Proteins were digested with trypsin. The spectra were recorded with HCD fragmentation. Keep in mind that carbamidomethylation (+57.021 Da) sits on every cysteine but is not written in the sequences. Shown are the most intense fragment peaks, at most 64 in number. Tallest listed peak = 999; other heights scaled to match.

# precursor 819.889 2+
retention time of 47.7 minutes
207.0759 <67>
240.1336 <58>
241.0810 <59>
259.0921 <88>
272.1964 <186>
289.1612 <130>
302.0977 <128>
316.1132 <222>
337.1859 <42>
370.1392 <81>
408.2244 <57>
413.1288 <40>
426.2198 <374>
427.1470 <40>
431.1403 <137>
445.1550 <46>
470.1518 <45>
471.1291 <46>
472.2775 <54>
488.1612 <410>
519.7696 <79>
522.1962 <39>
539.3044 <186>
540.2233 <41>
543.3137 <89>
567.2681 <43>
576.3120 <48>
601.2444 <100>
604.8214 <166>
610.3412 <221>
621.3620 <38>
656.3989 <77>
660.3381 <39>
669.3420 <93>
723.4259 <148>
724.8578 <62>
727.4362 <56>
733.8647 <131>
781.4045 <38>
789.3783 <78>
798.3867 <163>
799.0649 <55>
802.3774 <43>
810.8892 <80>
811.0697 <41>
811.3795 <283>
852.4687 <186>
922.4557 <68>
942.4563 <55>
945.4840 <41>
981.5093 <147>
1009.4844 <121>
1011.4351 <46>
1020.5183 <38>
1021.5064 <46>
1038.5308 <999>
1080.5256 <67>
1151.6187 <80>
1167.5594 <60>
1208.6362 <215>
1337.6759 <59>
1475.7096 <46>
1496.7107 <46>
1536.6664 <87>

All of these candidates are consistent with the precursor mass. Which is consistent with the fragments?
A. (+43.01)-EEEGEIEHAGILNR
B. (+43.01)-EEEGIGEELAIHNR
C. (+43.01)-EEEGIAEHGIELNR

(B)

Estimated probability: 99%
Peaks accounted for:
241.0810	int EE-H2O
259.0921	int EE
289.1612	y2
302.0977	b2
316.1132	int EEG
413.1288	b3-H2O
426.2198	y3
431.1403	b3
470.1518	b4-H2O
488.1612	b4
519.7696	y9^2
539.3044	y4
576.3120	y10^2
601.2444	b5
604.8214	y11^2
610.3412	y5
660.3381	y12-H2O^2
669.3420	y12^2
723.4259	y6
724.8578	y13-H2O^2
733.8647	y13^2
810.8892	prec-H2O^2
811.3795	prec-NH3^2
852.4687	y7
981.5093	y8
1020.5183	y9-H2O
1021.5064	y9-NH3
1038.5308	y9
1151.6187	y10
1208.6362	y11
1337.6759	y12